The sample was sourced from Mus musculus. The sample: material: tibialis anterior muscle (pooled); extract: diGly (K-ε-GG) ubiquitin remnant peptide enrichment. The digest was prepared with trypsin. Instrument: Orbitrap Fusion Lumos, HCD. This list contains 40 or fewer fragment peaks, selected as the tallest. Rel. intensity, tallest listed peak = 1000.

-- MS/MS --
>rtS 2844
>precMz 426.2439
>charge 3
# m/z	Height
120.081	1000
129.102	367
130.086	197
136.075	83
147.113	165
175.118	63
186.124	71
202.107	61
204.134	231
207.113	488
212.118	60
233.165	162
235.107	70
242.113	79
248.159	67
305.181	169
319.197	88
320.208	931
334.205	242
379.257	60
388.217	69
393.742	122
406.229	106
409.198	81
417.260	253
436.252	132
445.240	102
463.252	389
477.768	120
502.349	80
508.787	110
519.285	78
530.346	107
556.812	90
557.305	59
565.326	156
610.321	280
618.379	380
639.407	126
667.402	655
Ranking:
1. FIRIHFGTTGK (confidence 99%)
Modified residues: none
Elemental formula: C60H93N17O14
Calculated monoisotopic mass: 1275.7088 Da
Precursor error: +0.8 ppm
Intensity explained: 65%
Cleavages seen: 10 of 10
Assignments: y1 = 147.113, y2 = 204.134, y3 = 305.181, y4 = 406.229, y5 = 463.252, y6 = 610.321, y9++ = 508.787, y10++ = 565.326, b3 = 417.260, b4 = 530.346, b5 = 667.402, b5++ = 334.205, b7++ = 436.252, y1-H2O = 129.102, y1-NH3 = 130.086, y2-H2O = 186.124, y4-H2O = 388.217, y5-H2O = 445.240, b8-H2O++ = 477.768, a2 = 233.165, a4 = 502.349, a5 = 639.407, Imm-F = 120.081